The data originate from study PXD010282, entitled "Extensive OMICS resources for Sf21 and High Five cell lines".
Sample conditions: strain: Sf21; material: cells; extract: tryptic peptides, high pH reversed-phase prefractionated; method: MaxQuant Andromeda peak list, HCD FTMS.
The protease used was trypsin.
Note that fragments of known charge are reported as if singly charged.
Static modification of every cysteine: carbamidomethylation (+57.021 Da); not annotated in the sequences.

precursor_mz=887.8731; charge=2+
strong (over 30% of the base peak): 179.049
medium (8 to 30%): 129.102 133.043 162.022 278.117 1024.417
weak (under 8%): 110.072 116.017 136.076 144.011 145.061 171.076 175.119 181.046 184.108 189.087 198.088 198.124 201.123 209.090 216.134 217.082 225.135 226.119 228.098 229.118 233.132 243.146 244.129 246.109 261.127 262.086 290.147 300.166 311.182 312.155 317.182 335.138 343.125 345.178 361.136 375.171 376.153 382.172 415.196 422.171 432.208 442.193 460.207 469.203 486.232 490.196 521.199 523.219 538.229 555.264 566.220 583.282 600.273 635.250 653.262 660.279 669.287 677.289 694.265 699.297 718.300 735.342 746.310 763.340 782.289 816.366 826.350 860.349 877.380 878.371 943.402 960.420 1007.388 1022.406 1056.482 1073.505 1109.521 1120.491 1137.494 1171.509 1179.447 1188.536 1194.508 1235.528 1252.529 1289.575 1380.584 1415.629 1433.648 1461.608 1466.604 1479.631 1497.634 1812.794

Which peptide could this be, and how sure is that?
NKGDANYNM[Oxidation]LDTSGVC, firm

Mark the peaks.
{"immonium C(cam)": 133.043, "immonium Y": 136.076, "int(SG)": 145.061, "int(TS-18)": 171.076, "y1": 179.049, "int(TS)": 189.087, "int(LD-28)": 201.123, "int(DT)": 217.082, "b2-18": 225.135, "b2-17": 226.119, "int(TSG-18)": 228.098, "int(LD)": 229.118, "int(M[Oxidation]L-28)": 233.132, "b2": 243.146, "int(SGV)": 244.129, "int(TSG)": 246.109, "int(M[Oxidation]L)": 261.127, "int(NM[Oxidation])": 262.086, "y2": 278.117, "b3": 300.166, "y3": 335.138, "int(TSGV)": 345.178, "int(DTSG)": 361.136, "int(NM[Oxidation]L)": 375.171, "int(M[Oxidation]LD)": 376.153, "b4": 415.196, "y4": 422.171, "b5-17": 469.203, "b5": 486.232, "int(NM[Oxidation]LD)": 490.196, "y5": 523.219, "b6": 600.273, "b12^2": 677.289, "a7": 735.342, "b7-17": 746.310, "b7": 763.340, "b8-17": 860.349, "b8": 877.380, "b9-64": 960.420, "b9-17": 1007.388, "b9": 1024.417, "b10-64": 1073.505, "b10": 1137.494, "b11-64": 1188.536, "b11": 1252.529, "b12-64": 1289.575, "b14-18": 1479.631, "b14": 1497.634}

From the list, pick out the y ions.
y1, y2, y3, y4 and y5.

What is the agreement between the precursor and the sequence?
Theoretical m/z = 887.8722, thus error = +1.0 ppm.